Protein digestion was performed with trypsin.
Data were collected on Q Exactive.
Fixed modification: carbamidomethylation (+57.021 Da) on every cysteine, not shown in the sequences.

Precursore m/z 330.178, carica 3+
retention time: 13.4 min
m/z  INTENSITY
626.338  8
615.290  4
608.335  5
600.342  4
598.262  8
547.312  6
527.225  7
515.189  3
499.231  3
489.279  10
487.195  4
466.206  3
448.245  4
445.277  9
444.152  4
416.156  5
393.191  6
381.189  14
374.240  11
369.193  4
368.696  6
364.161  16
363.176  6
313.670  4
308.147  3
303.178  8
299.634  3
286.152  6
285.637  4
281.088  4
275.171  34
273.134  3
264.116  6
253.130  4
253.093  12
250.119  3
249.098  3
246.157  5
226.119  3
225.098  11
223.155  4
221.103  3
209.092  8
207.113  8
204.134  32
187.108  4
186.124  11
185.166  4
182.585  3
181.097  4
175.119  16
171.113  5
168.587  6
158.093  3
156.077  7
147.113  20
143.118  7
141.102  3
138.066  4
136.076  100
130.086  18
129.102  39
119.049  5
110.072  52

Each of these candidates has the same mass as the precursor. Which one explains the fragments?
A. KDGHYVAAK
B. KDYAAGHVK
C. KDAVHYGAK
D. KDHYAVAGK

D: KDHYAVAGK.

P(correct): 99%
Marked peaks: y1 +K (147.113), y2 +G (204.134), y3 +A (275.171), y4 +V (374.240), y5 +A (445.277), y6 +Y (608.335), b3 +KDH (381.189), b5 +YA (615.290), b5++ (308.147), y1-H2O (129.102), y1-NH3 (130.086), y2-H2O (186.124), y2-NH3 (187.108), b2-H2O (226.119), b3-H2O (363.176), b3-NH3 (364.161), b3-NH3++ (182.585), b4-NH3 (527.225), b4-NH3++ (264.116), b5-NH3 (598.262), b5-NH3++ (299.634), int(AV-CO) (143.118), int(AV) (171.113), int(DH-CO) (225.098), int(DH) (253.093), int(DHY) (416.156), int(DHYA) (487.195), imm H (110.072), imm Y (136.076)